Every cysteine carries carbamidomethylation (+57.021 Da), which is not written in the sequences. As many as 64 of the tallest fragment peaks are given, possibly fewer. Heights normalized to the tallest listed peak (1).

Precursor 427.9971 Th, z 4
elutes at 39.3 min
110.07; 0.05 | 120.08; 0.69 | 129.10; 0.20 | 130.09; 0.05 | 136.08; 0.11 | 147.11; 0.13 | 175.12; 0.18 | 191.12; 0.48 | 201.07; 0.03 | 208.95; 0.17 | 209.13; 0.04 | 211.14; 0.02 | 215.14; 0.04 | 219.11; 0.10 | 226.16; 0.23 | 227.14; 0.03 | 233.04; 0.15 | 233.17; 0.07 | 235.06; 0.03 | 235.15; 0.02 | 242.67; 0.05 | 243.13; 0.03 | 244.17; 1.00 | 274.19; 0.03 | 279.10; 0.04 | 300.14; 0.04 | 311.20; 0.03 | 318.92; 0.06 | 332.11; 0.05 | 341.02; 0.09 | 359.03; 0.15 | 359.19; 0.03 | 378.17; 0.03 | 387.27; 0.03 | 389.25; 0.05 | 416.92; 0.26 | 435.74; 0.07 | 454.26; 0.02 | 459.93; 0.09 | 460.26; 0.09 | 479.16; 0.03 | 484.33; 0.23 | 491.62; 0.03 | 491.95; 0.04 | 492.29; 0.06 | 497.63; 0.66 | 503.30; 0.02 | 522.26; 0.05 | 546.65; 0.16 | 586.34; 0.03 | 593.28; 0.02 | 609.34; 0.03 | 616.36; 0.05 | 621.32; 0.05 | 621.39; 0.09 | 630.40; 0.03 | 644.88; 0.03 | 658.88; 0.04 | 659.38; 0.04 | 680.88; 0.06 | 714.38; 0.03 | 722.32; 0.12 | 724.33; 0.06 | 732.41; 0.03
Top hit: AFLESRVERHPLVR (prob. 0.99)
Mods: none
Monoisotopic mass: 1707.9533 Da
Mass error: +3.5 ppm
Source protein: Kelch-like protein 40 (KLHL40, Q2TBA0)
Location: 232-245
Precursor neutral mass: 1707.959 Da
Ions assigned:
110.07; 0.05 imm. H | 120.08; 0.69 imm. F | 129.10; 0.20 none | 130.09; 0.05 none | 136.08; 0.11 none | 147.11; 0.13 none | 175.12; 0.18 y1 | 191.12; 0.48 a2 | 201.07; 0.03 none | 208.95; 0.17 none | 209.13; 0.04 none | 211.14; 0.02 PL internal | 215.14; 0.04 LE-CO internal | 219.11; 0.10 b2 | 226.16; 0.23 none | 227.14; 0.03 none | 233.04; 0.15 none | 233.17; 0.07 none | 235.06; 0.03 none | 235.15; 0.02 none | 242.67; 0.05 y4 2+ | 243.13; 0.03 LE internal | 244.17; 1.00 none | 274.19; 0.03 y2 | 279.10; 0.04 none | 300.14; 0.04 none | 311.20; 0.03 y5 2+ | 318.92; 0.06 none | 332.11; 0.05 none | 341.02; 0.09 none | 359.03; 0.15 none | 359.19; 0.03 none | 378.17; 0.03 none | 387.27; 0.03 y3 | 389.25; 0.05 y6 2+ | 416.92; 0.26 y10 3+ | 435.74; 0.07 none | 454.26; 0.02 none | 459.93; 0.09 y11 3+ | 460.26; 0.09 y11 3+ M+1 | 479.16; 0.03 none | 484.33; 0.23 y4 | 491.62; 0.03 none | 491.95; 0.04 none | 492.29; 0.06 none | 497.63; 0.66 y12 3+ | 503.30; 0.02 y8 2+ | 522.26; 0.05 none | 546.65; 0.16 y13 3+ | 586.34; 0.03 none | 593.28; 0.02 none | 609.34; 0.03 none | 616.36; 0.05 y10-NH3 2+ | 621.32; 0.05 none | 621.39; 0.09 y5 | 630.40; 0.03 none | 644.88; 0.03 none | 658.88; 0.04 none | 659.38; 0.04 none | 680.88; 0.06 y11-NH3 2+ | 714.38; 0.03 none | 722.32; 0.12 none | 724.33; 0.06 none | 732.41; 0.03 none

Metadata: The sample under study is from Homo sapiens. The sample was digested using trypsin. The fragments were produced by HCD.